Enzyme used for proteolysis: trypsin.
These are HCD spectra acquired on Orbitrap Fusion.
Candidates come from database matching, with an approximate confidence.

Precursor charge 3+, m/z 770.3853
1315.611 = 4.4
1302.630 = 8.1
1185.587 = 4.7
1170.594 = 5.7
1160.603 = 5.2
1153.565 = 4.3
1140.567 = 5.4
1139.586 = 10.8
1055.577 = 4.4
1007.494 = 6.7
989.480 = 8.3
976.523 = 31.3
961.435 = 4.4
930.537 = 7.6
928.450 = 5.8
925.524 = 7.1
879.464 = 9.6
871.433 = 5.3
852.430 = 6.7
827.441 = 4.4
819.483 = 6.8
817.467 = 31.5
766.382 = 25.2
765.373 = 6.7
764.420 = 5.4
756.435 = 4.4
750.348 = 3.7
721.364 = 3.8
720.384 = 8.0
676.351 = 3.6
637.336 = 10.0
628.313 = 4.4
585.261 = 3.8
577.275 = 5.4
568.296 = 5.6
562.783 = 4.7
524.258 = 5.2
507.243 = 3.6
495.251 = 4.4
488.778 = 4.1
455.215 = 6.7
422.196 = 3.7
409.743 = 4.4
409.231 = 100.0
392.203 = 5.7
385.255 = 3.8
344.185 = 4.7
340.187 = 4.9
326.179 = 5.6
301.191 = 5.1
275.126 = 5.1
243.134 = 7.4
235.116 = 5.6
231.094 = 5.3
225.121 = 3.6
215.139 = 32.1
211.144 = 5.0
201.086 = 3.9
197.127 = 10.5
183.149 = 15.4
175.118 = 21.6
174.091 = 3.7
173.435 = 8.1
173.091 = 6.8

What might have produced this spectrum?
ELTELFHHYYPIEIDPHR
Estimated probability: 99%

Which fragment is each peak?
y1: 175.118
y3: 409.231
y4: 524.258
y5: 637.336
y6: 766.382
y7: 879.464
y8: 976.523
y9: 1139.586
y10: 1302.630
b2: 243.134
b3: 344.185
b8: 1007.494
y3-17: 392.203
b2-18: 225.121
b4-18: 455.215
b5-18: 568.296
b7-18: 852.430
b8-18: 989.480
b8-18^2: 495.251
b10-18: 1315.611
a2: 215.139
internal PI-28: 183.149
internal PI: 211.144
internal HH: 275.126
internal PIE: 340.187
internal FHH: 422.196
internal FHHY: 585.261

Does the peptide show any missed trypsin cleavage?
It has none.

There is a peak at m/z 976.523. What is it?
m/z 976.523 is labelled y8, which refers to the last 8 residues (PIEIDPHR), charge 1+.

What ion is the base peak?
The ion observed at m/z 409.231 is y3. It represents the last 3 residues (PHR), charge 1+.